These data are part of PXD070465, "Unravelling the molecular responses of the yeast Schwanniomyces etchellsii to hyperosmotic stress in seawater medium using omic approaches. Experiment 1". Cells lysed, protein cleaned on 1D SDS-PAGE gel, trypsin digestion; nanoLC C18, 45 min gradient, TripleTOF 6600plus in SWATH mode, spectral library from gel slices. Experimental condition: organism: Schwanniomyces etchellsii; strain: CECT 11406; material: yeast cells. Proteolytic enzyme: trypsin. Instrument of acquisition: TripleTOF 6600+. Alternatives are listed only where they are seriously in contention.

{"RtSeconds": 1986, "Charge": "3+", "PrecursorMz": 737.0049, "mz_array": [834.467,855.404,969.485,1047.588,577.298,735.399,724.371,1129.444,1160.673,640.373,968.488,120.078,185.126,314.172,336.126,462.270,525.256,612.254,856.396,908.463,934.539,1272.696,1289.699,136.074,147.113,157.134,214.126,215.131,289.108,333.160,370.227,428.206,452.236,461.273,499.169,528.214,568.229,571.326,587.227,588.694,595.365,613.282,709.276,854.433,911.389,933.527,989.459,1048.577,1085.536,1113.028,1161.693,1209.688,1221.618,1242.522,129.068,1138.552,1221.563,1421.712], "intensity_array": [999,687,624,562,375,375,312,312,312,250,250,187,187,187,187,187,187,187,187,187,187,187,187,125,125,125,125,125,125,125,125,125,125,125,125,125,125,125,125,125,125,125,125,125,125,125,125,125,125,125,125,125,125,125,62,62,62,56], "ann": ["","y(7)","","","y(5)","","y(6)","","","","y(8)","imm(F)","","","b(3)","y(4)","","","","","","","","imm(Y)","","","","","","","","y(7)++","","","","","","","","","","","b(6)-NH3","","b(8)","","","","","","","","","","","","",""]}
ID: DGYYINGQC[Carbamidomethyl]GIIMFDVTSR
Conf.: 90%
PTMs: carbamidomethylation on C9
Elemental formula: C96H145N25O31S2
Monoisotopic mass: 2207.9980 Da
Precursor mass error: -2.3 ppm
Share of listed intensity explained: 24%
Bonds covered: 7 of 18
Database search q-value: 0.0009
Measured neutral mass: 2207.993 Da
Order not fixed by the main ion series: D1-Y3, Y4-Q8, C9-I11, V16-R19